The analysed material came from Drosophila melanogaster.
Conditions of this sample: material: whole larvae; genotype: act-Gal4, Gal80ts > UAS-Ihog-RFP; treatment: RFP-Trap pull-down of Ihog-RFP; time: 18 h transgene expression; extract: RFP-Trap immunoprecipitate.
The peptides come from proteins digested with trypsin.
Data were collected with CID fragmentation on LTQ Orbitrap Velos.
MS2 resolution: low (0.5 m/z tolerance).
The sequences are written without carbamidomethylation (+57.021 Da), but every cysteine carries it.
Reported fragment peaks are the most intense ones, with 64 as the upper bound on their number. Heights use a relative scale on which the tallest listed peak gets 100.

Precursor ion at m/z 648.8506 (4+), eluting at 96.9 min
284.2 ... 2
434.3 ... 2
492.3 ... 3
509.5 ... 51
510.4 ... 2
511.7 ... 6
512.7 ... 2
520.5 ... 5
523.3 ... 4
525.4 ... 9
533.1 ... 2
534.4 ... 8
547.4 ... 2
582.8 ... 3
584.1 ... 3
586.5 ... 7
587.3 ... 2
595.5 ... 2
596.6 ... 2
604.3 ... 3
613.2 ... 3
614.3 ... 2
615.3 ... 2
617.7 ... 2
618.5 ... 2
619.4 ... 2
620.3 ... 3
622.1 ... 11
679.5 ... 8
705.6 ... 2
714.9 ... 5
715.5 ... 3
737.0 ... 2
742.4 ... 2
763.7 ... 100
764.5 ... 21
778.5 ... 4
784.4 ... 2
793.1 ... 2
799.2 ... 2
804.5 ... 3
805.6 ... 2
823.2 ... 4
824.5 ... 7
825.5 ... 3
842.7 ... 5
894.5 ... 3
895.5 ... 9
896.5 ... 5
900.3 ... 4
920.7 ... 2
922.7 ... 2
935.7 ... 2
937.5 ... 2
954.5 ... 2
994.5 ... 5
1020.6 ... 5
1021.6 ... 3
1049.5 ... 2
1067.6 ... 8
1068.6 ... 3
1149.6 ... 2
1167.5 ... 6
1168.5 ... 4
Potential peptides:
#1 KLPAIAEADSAPADAPSRPLGIFER: 99%
Matched intensity: 55%; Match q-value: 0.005; Measured neutral mass: 2591.373 Da
Peaks accounted for:
284.2 ... 2 "?"
434.3 ... 2 "?"
492.3 ... 3 "?"
509.5 ... 51 "y14+++"
510.4 ... 2 "?"
511.7 ... 6 "?"
512.7 ... 2 "?"
520.5 ... 5 "?"
523.3 ... 4 "b5"
525.4 ... 9 "b11-H2O++"
533.1 ... 2 "?"
534.4 ... 8 "b11++"
547.4 ... 2 "?"
582.8 ... 3 "b12++"
584.1 ... 3 "?"
586.5 ... 7 "?"
587.3 ... 2 "?"
595.5 ... 2 "?"
596.6 ... 2 "?"
604.3 ... 3 "y5-NH3"
613.2 ... 3 "?"
614.3 ... 2 "?"
615.3 ... 2 "?"
617.7 ... 2 "?"
618.5 ... 2 "?"
619.4 ... 2 "?"
620.3 ... 3 "?"
622.1 ... 11 "y11++"
679.5 ... 8 "y12++"
705.6 ... 2 "?"
714.9 ... 5 "?"
715.5 ... 3 "?"
737.0 ... 2 "?"
742.4 ... 2 "?"
763.7 ... 100 "y14++"
764.5 ... 21 "?"
778.5 ... 4 "?"
784.4 ... 2 "?"
793.1 ... 2 "?"
799.2 ... 2 "?"
804.5 ... 3 "?"
805.6 ... 2 "?"
823.2 ... 4 "?"
824.5 ... 7 "?"
825.5 ... 3 "?"
842.7 ... 5 "y16++"
894.5 ... 3 "?"
895.5 ... 9 "?"
896.5 ... 5 "?"
900.3 ... 4 "?"
920.7 ... 2 "?"
922.7 ... 2 "?"
935.7 ... 2 "y18++"
937.5 ... 2 "?"
954.5 ... 2 "?"
994.5 ... 5 "?"
1020.6 ... 5 "?"
1021.6 ... 3 "?"
1049.5 ... 2 "b11-H2O"
1067.6 ... 8 "b11"
1068.6 ... 3 "b11 isotope"
1149.6 ... 2 "?"
1167.5 ... 6 "?"
1168.5 ... 4 "?"